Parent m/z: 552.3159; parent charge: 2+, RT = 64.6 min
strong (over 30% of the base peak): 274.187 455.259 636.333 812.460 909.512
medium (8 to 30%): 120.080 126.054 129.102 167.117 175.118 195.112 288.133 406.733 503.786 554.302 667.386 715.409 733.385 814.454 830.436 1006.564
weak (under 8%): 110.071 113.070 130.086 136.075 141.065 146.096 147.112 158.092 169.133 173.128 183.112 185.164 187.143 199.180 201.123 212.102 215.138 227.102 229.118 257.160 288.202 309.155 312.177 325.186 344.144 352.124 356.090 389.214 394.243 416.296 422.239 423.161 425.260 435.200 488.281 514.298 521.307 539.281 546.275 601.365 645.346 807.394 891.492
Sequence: PPPPNIVDVR 99%
Modifications: none
Chemical formula: C50H82N14O14
Theoretical neutral mass: 1102.6135 Da
Error: +3.4 ppm
Share of listed intensity explained: 65%
Backbone bonds with an ion: 9 of 9
From protein: Titin (TTN, Q8WZ42)
Position in protein: 21106-21115
Taxon: Homo sapiens
Neutral mass: 1102.617 Da
Fragment ions: 158.092 (y(1)-NH3) | 167.117 (a(2)) | 175.118 (y(1)) | 195.112 (b(2)) | 212.102 (int(PN)) | 257.160 (y(2)-NH3) | 274.187 (y(2)) | 309.155 (int(PPN)) | 325.186 (int(PNI)) | 389.214 (b(4)) | 406.733 (y(7)^2) | 422.239 (int(PPNI)) | 455.259 (y(8)^2) | 488.281 (y(4)) | 503.786 (y(9)^2) | 521.307 (int(PPNIV)) | 539.281 (int(PNIVD)) | 601.365 (y(5)) | 636.333 (int(PPNIVD)) | 715.409 (b(7)) | 812.460 (y(7)) | 830.436 (b(8)) | 909.512 (y(8)) | 1006.564 (y(9))

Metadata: This sample is of Homo sapiens origin. Sample details: clinical group: histologically normal; time: adult; material: heart; extract: SDS-PAGE gel protein fractionation; method: gel fractionation, LTQ Orbitrap Elite; fraction: 03. Ion dissociation was performed by HCD.